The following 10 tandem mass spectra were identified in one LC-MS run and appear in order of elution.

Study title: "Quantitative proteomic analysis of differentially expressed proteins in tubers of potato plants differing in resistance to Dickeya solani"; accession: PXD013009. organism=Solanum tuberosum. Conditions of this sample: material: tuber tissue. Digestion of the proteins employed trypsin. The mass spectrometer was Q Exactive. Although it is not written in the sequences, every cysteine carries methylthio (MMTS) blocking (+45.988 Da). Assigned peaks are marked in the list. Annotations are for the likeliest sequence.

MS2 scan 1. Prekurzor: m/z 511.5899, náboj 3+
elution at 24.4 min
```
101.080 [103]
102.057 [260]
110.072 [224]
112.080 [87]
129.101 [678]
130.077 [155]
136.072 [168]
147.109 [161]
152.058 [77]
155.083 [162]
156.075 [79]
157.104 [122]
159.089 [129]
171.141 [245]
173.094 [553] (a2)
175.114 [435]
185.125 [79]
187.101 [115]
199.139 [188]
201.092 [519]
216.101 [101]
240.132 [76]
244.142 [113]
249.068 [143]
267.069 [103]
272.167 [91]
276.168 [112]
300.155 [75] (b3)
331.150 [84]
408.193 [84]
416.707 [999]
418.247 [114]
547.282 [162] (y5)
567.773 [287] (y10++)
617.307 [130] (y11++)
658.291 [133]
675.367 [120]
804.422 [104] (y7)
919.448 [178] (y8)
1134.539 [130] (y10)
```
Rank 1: AEVVSQDEKESGVR (99%)
PTMs: none | Formula: C62H105N19O26 | Calculated mass: 1531.7478 Da | Share of listed intensity explained: 21%

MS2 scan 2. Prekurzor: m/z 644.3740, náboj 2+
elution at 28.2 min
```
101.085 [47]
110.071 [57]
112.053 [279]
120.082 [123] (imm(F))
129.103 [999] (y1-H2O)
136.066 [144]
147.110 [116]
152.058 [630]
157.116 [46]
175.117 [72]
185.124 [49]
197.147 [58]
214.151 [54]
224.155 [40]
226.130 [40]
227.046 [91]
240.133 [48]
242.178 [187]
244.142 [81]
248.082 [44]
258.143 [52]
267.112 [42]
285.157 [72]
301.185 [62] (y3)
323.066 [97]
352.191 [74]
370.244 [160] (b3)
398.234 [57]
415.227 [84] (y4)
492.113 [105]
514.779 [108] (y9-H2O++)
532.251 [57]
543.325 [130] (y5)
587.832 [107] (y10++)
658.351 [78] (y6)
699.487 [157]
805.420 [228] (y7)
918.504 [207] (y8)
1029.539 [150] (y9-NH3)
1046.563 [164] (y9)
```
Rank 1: IKQIFDKNGPK (99%)
PTMs: none | Formula: C59H98N16O16 | Calculated mass: 1286.7347 Da | Share of listed intensity explained: 48%

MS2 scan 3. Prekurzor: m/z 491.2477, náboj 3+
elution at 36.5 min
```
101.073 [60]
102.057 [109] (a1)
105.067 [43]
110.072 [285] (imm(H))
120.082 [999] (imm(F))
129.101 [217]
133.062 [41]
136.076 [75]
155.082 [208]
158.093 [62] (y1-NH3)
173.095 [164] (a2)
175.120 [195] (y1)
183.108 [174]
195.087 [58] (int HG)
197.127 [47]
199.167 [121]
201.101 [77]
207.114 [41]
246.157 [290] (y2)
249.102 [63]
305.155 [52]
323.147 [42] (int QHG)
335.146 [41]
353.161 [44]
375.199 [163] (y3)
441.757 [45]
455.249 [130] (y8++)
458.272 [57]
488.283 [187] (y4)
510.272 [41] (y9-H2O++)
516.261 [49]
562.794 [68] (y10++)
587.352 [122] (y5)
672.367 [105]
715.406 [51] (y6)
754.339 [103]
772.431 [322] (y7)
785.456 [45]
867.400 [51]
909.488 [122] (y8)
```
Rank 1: EAFSQHGQVIEAR (99%)
PTMs: none | Formula: C63H98N20O21 | Calculated mass: 1470.7215 Da | Share of listed intensity explained: 66%

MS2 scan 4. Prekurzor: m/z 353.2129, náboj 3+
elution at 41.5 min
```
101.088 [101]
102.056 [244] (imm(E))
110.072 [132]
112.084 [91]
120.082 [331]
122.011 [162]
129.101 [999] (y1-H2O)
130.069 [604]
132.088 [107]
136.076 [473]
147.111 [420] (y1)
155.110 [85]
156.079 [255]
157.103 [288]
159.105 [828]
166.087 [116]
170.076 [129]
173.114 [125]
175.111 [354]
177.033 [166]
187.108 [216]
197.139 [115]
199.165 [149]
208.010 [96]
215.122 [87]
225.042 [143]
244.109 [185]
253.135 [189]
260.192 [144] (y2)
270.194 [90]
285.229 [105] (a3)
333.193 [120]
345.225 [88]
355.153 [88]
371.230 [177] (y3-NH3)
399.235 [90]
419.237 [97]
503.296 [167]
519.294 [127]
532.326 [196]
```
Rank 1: LKALEDQLK (90%)
PTMs: none | Formula: C47H84N12O15 | Calculated mass: 1056.6179 Da | Share of listed intensity explained: 24%

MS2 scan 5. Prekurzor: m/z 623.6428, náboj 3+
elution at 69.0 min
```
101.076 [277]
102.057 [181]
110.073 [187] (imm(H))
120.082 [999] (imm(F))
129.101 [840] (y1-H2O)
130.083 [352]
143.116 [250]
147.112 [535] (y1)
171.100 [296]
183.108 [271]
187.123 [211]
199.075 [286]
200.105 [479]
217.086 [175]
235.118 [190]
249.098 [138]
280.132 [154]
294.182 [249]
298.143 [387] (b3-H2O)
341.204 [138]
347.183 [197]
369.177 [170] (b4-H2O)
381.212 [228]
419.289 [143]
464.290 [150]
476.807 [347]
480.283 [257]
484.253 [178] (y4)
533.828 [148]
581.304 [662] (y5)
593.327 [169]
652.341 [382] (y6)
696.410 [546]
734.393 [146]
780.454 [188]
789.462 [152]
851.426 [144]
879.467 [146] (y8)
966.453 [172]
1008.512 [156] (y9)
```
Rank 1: ESVAQFAQENIAPHAEK (90%)
PTMs: none | Formula: C81H125N23O28 | Calculated mass: 1867.9064 Da | Share of listed intensity explained: 41%

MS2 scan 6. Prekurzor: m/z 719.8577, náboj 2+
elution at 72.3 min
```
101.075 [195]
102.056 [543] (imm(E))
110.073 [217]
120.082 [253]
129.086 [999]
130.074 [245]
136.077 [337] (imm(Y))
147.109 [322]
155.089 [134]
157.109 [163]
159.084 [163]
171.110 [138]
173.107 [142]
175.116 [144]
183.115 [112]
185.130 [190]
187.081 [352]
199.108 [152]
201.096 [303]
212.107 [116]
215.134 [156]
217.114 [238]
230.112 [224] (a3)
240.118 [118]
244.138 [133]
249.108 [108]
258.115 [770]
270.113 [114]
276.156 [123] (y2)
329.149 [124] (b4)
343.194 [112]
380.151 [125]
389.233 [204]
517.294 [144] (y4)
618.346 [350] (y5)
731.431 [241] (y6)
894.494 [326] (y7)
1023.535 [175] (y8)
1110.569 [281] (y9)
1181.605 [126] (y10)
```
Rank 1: AGEASEYLTQLEK (99%)
PTMs: none | Formula: C62H99N15O24 | Calculated mass: 1437.6987 Da | Share of listed intensity explained: 32% | Source protein: NAB domain-containing protein (KY290_026963, A0ABQ7UXY4) | Protein's organism: Solanum tuberosum

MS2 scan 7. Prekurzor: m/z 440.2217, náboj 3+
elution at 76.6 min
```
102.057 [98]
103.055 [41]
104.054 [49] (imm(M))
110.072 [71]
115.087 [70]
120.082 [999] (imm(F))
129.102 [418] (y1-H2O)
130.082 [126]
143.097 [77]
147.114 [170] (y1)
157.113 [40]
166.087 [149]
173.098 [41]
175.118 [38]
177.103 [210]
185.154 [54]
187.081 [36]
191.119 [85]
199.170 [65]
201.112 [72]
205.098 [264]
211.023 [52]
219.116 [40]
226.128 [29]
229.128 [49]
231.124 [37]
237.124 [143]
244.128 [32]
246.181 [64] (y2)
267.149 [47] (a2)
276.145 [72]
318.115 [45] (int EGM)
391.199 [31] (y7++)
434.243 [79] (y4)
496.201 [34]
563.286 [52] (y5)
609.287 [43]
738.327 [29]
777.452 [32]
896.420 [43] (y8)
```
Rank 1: FFKDFAEGMVK (99%)
PTMs: none | Formula: C63H91N13O16S | Calculated mass: 1317.6427 Da | Share of listed intensity explained: 48%

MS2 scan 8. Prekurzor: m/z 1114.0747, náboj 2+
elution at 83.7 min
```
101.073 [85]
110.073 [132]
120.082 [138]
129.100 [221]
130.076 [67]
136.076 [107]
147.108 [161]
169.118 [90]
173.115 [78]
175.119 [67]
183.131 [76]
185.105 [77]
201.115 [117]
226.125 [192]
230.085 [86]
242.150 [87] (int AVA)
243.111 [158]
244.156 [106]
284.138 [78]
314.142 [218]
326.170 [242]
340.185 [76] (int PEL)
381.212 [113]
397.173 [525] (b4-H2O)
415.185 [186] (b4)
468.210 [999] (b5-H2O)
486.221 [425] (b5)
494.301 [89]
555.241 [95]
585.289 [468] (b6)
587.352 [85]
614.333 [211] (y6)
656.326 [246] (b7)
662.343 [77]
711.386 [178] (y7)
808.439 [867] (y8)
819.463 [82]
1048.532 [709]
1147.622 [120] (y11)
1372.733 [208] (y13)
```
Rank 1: [Acetyl]-AEATAVAAQPQPELPPPPAMAK (90%)
PTMs: acetylation on the N-terminus | Formula: C99H159N25O31S | Calculated mass: 2226.1355 Da | Share of listed intensity explained: 55% | Source protein: Remorin (KY290_002263, A0ABQ7WPJ6) | Protein's organism: Solanum tuberosum

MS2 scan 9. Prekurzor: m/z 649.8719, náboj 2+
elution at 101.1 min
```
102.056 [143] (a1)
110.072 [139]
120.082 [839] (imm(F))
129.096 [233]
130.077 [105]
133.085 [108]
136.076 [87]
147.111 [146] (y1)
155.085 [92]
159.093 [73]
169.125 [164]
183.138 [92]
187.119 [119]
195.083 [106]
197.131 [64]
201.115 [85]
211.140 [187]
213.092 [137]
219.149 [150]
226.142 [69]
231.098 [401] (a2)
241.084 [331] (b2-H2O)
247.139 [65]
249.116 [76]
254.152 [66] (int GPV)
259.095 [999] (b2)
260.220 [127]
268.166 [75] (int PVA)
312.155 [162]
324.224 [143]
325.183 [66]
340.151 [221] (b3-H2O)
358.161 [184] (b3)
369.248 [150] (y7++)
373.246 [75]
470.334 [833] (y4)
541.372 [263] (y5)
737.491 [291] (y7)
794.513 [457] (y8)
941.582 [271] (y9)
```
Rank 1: EEVFGPVAPLLK (99%)
PTMs: none | Formula: C62H99N13O17 | Calculated mass: 1297.7282 Da | Share of listed intensity explained: 68%

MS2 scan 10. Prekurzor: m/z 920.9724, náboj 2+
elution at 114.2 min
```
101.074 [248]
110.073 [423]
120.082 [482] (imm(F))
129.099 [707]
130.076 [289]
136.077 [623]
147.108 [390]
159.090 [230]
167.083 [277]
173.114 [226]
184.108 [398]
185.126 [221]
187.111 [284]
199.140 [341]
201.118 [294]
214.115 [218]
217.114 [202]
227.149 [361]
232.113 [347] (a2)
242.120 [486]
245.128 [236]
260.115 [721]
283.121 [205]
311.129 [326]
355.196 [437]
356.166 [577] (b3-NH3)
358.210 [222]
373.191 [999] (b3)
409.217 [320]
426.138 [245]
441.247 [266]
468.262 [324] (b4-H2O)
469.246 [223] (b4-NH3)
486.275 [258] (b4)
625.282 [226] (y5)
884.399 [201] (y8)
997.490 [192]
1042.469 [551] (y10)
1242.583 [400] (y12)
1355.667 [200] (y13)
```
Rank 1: QMLLLSLGTGTTSEFDK (90%)
PTMs: none | Formula: C80H133N19O28S | Calculated mass: 1839.9288 Da | Share of listed intensity explained: 34%